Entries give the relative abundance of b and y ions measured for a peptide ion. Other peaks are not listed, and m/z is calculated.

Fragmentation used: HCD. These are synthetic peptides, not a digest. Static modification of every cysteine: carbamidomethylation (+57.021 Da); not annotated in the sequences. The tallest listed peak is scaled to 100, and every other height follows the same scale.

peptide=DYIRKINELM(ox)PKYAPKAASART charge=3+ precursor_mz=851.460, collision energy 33
120.066 2 y1+
279.098 9 b2+
401.233 11 y8++
434.236 4 y4+
436.751 4 y9++
452.256 2 b7++
505.273 8 y5+
516.777 2 b8++
518.283 7 y10++
548.283 5 b4+
573.319 4 b9++
576.310 16 y6+
582.330 5 y11++
630.857 36 y12++
646.837 2 b10++
676.378 4 b5+
704.405 9 y7+
759.411 3 b12++
789.462 4 b6+
801.458 100 y8+
840.943 3 b13++
872.495 45 y9+
876.461 5 b14++
903.505 4 b7+
1032.547 17 b8+
1035.558 46 y10+
1145.631 12 b9+
1163.653 8 y11+
1260.706 29 y12+
1292.667 13 b10+

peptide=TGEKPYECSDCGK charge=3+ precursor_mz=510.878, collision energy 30
147.113 7 y1+
159.076 27 b2+
204.134 9 y2+
288.119 7 b3+
338.669 6 b6++
363.631 15 y6++
364.165 27 y3+
403.190 15 b7++
416.214 5 b4+
479.192 21 y4+
483.205 6 b8++
558.210 20 y9++
566.224 50 y5+
622.258 21 y10++
676.330 21 b6+
686.779 32 y11++
715.290 100 y12++
726.255 51 y6+
805.373 20 b7+
855.297 10 y7+
1115.413 28 y9+

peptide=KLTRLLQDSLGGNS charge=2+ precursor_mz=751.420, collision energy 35
106.050 7 y1+
220.093 43 y2+
242.186 9 b2+
277.114 11 y3+
334.136 25 y4+
427.285 12 b7++
447.220 13 y5+
484.798 39 b8++
499.335 29 b4+
528.314 69 b9++
584.856 20 b10++
612.419 22 b5+
613.367 21 b11++
641.878 20 b12++
698.899 24 b13++
725.503 54 b6+
777.337 4 y8+
853.562 47 b7+
968.589 100 b8+
1055.621 55 b9+
1168.705 36 b10+
1225.726 24 b11+
1260.654 15 y12+
1282.748 32 b12+
1373.738 5 y13+

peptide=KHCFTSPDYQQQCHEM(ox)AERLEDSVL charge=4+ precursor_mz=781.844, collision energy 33
132.102 100 y1+
231.170 9 y2+
266.161 30 b2+
381.174 2 b6++
426.192 10 b3+
429.700 2 b7++
487.213 18 b8++
568.745 8 b9++
573.260 9 b4+
632.774 5 b10++
674.308 10 b5+
696.804 5 b11++
760.833 2 b12++
761.340 27 b6+
788.679 2 y19+++
802.856 2 y13++
817.341 4 b19+++
840.848 2 b13++
858.393 5 b7+
898.049 4 b21+++
909.378 7 b14++
936.392 16 b22+++
953.739 5 y23+++
965.402 17 b23+++
973.420 18 b8+
998.425 3 b24+++
999.425 4 y24+++
1076.475 4 y17++
1136.483 5 b9+
1182.515 3 y19++
1264.542 3 b10+

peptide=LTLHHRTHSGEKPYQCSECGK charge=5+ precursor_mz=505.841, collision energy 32
147.113 24 y1+
204.134 36 y2+
215.139 28 b2+
290.623 5 y5++
332.854 4 b8+++
361.865 5 b9+++
364.165 90 y3+
370.639 7 y6++
423.886 4 b11+++
466.585 9 b12+++
493.208 35 y4+
498.778 12 b8++
553.290 10 b14+++
556.236 5 y14+++
564.726 19 y9++
580.240 65 y5+
595.976 10 b15+++
628.774 7 y10++
635.326 28 b11++
641.953 22 y16+++
649.320 9 b16+++
678.331 10 b17+++
687.639 100 y17+++
721.806 10 y12++
733.325 46 y18+++
740.270 48 y6+
765.322 12 y13++
868.329 14 y7+
1031.392 6 y8+
1128.445 15 y9+

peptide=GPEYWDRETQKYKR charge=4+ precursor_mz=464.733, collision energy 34
155.081 63 b2+
175.119 64 y1+
233.642 13 y3++
284.124 17 b3+
297.690 14 y4++
303.214 31 y2+
361.719 3 y5++
370.212 18 y8+++
408.555 10 y9+++
412.243 17 y6++
466.277 87 y3+
470.581 44 y10+++
476.764 3 y7++
524.935 100 y11+++
554.815 30 y8++
561.271 1 b13+++
567.950 73 y12+++
594.372 35 y4+
600.301 8 y13+++
612.328 48 y9++
705.368 96 y10++
722.431 7 y5+
786.900 21 y11++
851.421 5 y12++
952.521 1 y7+

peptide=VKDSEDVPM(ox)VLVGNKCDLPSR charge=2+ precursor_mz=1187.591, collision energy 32
175.119 10 y1+
228.171 11 b2+
262.151 5 y2+
343.198 14 b3+
359.204 41 y3+
430.230 3 b4+
472.288 80 y4+
559.272 15 b5+
587.315 8 y5+
674.299 73 b6+
747.345 16 y6+
773.368 100 b7+
801.411 18 y14++
850.945 8 y15++
875.440 10 y7+
908.458 5 y16++
989.483 9 y8+
1016.496 12 y18++
1046.505 65 y9+
1074.009 4 y19++
1116.524 5 b10+
1145.573 36 y10+
1229.608 7 b11+
1258.657 45 y11+
1328.677 8 b12+
1357.726 15 y12+
1504.761 5 y13+
1601.814 73 y14+
1700.882 11 y15+
1902.894 5 b17+

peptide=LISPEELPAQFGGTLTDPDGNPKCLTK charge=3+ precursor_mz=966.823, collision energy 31
147.113 8 y1+
227.175 44 b2+
248.160 8 y2+
314.207 16 b3+
361.245 7 y3+
373.715 4 y6++
459.247 8 y8++
516.761 3 y9++
521.275 17 y4+
540.303 2 b5+
565.287 50 y10++
622.801 7 y11++
649.370 3 y5+
669.345 13 b6+
673.324 5 y12++
729.867 5 y13++
746.423 43 y6+
782.429 6 b7+
808.901 3 y15++
837.412 9 y16++
860.466 4 y7+
910.946 9 y17++
917.487 30 y8+
974.975 3 y18++
1010.494 2 y19++
1032.514 8 y9+
1059.020 67 y20++
1115.562 11 y21++
1129.567 100 y10+
1180.084 4 y22++
1244.594 20 y11+
1244.605 20 y23++
1293.131 5 y24++
1336.647 3 y25++
1345.642 17 y12+
1458.726 8 y13+
1559.773 4 y14+
1616.795 3 y15+
1673.816 9 y16+
1820.885 3 y17+

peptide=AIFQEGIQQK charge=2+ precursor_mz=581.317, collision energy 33
147.113 20 y1+
185.128 50 b2+
275.171 23 y2+
287.171 7 y5++
332.197 7 b3+
403.230 26 y3+
415.722 4 y7++
489.256 6 y8++
516.314 10 y4+
573.336 70 y5+
589.298 2 b5+
646.320 2 b6+
702.378 100 y6+
830.437 34 y7+
977.505 81 y8+
1015.521 1 b9+

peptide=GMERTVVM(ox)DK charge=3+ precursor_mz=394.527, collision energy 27
147.113 10 y1+
189.069 4 b2+
254.625 1 y4++
262.140 8 y2+
304.160 1 y5++
387.202 2 b7++
409.175 9 y3+
432.734 11 y7++
474.213 3 b4+
497.255 100 y8++
508.244 20 y4+
562.776 7 y9++
575.261 5 b5+
607.312 3 y5+
674.329 4 b6+
708.360 1 y6+
773.397 1 b7+

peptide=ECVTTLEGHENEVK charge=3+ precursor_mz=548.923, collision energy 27
147.113 6 y1+
246.181 9 y2+
290.081 10 b2+
378.188 2 y6++
389.149 1 b3+
406.698 5 y7++
471.220 10 y8++
527.762 25 y9++
578.286 37 y10++
618.309 3 y5+
628.810 100 y11++
678.344 56 y12++
755.368 2 y6+
758.359 3 y13++
812.390 7 y7+
941.432 6 y8+
1054.516 2 y9+
1155.564 1 y10+

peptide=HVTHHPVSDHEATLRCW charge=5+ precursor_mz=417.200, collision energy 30
205.097 9 y1+
237.135 67 b2+
238.124 4 b4++
306.654 53 b5++
338.182 27 b3+
355.180 4 b6++
365.128 9 y2+
368.184 4 y5++
383.185 29 b10+++
404.714 8 b7++
426.199 43 b11+++
449.878 21 b12+++
468.224 2 y7++
475.241 100 b4+
483.560 4 b13+++
490.898 2 y12+++
505.744 72 b9++
521.229 50 y3+
536.753 3 y8++
574.273 16 b10++
612.300 26 b5+
634.313 13 y4+
637.783 3 y10++
638.794 2 b11++
674.313 2 b12++
687.317 2 y11++
735.361 7 y5+
806.398 13 y6+
935.440 2 y7+
1010.480 4 b9+

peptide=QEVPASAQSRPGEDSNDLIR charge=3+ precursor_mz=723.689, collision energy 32
175.119 6 y1+
258.108 7 b2+
288.203 1 y2+
357.177 11 b3+
401.287 9 y3+
516.314 1 y4+
558.270 1 y10++
612.299 1 b6+
630.357 1 y5+
636.321 1 y11++
679.837 5 y12++
717.389 8 y6+
743.866 6 y13++
779.384 8 y14++
822.900 12 y15++
832.416 2 y7+
858.419 9 y16++
898.427 5 b9+
906.945 100 y17++
961.458 1 y8+
1018.480 1 y9+
1115.533 4 y10+